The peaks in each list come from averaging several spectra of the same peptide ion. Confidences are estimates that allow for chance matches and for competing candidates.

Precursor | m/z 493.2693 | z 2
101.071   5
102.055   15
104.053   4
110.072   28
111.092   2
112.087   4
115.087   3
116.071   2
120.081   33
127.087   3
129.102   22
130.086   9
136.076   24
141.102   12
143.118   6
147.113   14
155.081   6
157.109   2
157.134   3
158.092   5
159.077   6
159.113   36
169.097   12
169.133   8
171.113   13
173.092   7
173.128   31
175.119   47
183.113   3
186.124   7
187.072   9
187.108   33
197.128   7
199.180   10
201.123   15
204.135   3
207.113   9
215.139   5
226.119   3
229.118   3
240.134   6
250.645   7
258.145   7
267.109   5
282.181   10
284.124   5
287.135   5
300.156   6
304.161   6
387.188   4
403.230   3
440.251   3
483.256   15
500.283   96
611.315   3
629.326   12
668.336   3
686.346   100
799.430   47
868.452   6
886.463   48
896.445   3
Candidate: VSLGEPVER
Confidence in the match: firm, 99%
Alternative assignments: none
Elemental formula: C42H72N12O15
Share of listed intensity explained: 74%
Cleavages seen: 8 of 8
Protein match: DNA-directed RNA polymerase subunit beta (rpoB, P0A8V2)
Position in protein: 771-779
Explained peaks:
101.071   5 [n/a]
102.055   15 [E immonium]
104.053   4 [n/a]
110.072   28 [n/a]
111.092   2 [n/a]
112.087   4 [R-NH3 immonium]
115.087   3 [n/a]
116.071   2 [n/a]
120.081   33 [n/a]
127.087   3 [n/a]
129.102   22 [n/a]
130.086   9 [n/a]
136.076   24 [n/a]
141.102   12 [n/a]
143.118   6 [internal-LG-CO]
147.113   14 [n/a]
155.081   6 [n/a]
157.109   2 [y1-H2O+]
157.134   3 [n/a]
158.092   5 [y1-NH3+]
159.077   6 [internal-GE-CO]
159.113   36 [a2+]
169.097   12 [b2-H2O+]
169.133   8 [internal-PV-CO]
171.113   13 [internal-LG]
173.092   7 [n/a]
173.128   31 [internal-SL-CO]
175.119   47 [y1+]
183.113   3 [internal-SL-H2O]
186.124   7 [n/a]
187.072   9 [internal-GE]
187.108   33 [b2+]
197.128   7 [internal-PV]
199.180   10 [n/a]
201.123   15 [internal-SL]
204.135   3 [n/a]
207.113   9 [n/a]
215.139   5 [n/a]
226.119   3 [n/a]
229.118   3 [internal-VE]
240.134   6 [internal-SLG-H2O]
250.645   7 [y4++]
258.145   7 [internal-SLG]
267.109   5 [n/a]
282.181   10 [b3-H2O+]
284.124   5 [internal-GEP]
287.135   5 [y2-NH3+]
300.156   6 [internal-LGE]
304.161   6 [y2+]
387.188   4 [internal-SLGE]
403.230   3 [y3+]
440.251   3 [n/a]
483.256   15 [y4-NH3+]
500.283   96 [y4+]
611.315   3 [y5-H2O+]
629.326   12 [y5+]
668.336   3 [y6-H2O+]
686.346   100 [y6+]
799.430   47 [y7+]
868.452   6 [y8-H2O+]
886.463   48 [y8+]
896.445   3 [n/a]

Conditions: Origin (species): Escherichia coli. Fragmentation was done with HCD.